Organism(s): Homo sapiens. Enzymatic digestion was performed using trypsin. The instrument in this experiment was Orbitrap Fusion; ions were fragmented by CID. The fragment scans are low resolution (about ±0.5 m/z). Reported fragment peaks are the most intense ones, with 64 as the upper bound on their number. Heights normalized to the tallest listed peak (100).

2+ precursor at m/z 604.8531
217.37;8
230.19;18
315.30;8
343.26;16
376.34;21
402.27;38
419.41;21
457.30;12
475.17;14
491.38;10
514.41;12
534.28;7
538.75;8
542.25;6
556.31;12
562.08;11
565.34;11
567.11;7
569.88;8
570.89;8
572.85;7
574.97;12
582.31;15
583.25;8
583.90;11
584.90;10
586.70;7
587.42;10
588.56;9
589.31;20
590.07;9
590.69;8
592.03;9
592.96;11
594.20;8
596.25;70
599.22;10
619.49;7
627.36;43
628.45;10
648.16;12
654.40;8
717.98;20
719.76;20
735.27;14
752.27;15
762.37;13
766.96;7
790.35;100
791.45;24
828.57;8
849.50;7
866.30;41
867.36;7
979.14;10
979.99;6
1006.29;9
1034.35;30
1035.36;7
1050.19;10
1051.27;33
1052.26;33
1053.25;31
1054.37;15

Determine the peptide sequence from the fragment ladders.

Precursor: m/z 604.8531; charge: 2+; neutral mass: 1207.692 Da.

y ladder from the C-terminus, baseline water + proton = 19.018:
y? 419.41: +400.39 = unidentified residues
y? 582.31: +162.90 = Y
y? 752.27: +169.96 = a gap (could be A + V, or G + L/I, in either order)
y? 866.30: +114.03 = N
Gap between the last y ion and the whole peptide (MH+): 342.40 = L/I with the terminal +229.16

Take a proton (1.007) as the start and read the b series from the N-terminus:
b1 343.26: +342.25 = L/I with the terminal +229.16
b2 457.30: +114.04 = N
b3 514.41: +57.11 = G
b4 627.36: +112.95 = L/I
b5 790.35: +162.99 = Y
b7 1034.35: +244.00 = a gap (could be D + E, or F + P, or L/I + M, or M(+15.99) + P, in either order)
From the last b ion up to MH+ less water: 156.34 = R

From these steps alone: (+229.16)-LNGLY[244.00]R. I and L are not distinguished.

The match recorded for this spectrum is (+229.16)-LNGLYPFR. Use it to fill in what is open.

244.00 = PF (calculated 244.121)
The peptide's calculated mass is 1207.692 Da.

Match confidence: 0.99
Matched peaks: [(315.30, "a1"), (343.26, "b1"), (419.41, "y3"), (457.30, "b2"), (514.41, "b3"), (582.31, "y4"), (596.25, "prec-18^2"), (627.36, "b4"), (628.45, "b4 M+1"), (735.27, "y6-17"), (752.27, "y6"), (790.35, "b5"), (791.45, "b5 M+1"), (849.50, "y7-17"), (866.30, "y7"), (867.36, "y7 M+1"), (1034.35, "b7"), (1035.36, "b7 M+1")]